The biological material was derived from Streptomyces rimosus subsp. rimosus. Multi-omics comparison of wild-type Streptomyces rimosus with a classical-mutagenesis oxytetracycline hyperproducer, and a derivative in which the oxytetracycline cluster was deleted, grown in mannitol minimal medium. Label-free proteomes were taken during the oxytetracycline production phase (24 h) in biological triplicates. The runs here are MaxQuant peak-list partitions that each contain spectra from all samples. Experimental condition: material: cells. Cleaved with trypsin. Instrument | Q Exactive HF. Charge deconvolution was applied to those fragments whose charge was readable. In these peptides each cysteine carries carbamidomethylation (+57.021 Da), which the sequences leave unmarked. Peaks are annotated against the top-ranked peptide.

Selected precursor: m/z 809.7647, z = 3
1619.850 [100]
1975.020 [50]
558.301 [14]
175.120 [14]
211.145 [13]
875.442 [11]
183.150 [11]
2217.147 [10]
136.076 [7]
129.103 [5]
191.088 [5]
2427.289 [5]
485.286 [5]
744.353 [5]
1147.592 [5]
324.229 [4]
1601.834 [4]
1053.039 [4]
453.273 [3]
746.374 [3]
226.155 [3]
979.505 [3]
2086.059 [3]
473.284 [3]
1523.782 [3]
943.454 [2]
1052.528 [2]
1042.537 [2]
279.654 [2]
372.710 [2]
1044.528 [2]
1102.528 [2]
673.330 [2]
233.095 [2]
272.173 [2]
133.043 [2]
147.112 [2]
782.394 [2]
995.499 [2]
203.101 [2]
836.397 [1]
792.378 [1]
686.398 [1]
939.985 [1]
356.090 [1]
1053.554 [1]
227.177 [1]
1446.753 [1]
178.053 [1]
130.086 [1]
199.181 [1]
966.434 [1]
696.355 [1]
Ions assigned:
- 136.08: immonium Y
- 175.12: y1
- 183.15: a2
- 199.18: LL-CO internal
- 211.15: b2
- 226.16: PK internal
- 227.18: LL internal
- 324.23: b3
- 453.27: b4
- 875.44: y16++
- 979.51: y18-NH3++
- 1052.53: y19++
- 1523.78: y14
- 1975.02: y18
- 2086.06: y19-H2O
- 2217.15: y20
- 2427.29: p
Interpretation: PLLEPKPEALRPAAAEGPYHDR
Chance of being right: 90%
Modified residues: none | Calculated monoisotopic mass: 2426.2706 Da | Mass error: +0.7 ppm | Intensity explained: 43% | Cleavages seen: 6 of 21 | Protein match: D-lactate dehydrogenase (cytochrome) (SRIMR7_04535, A0ABY3YUR1) | Residues: 2-23 | Protein's organism: Streptomyces rimosus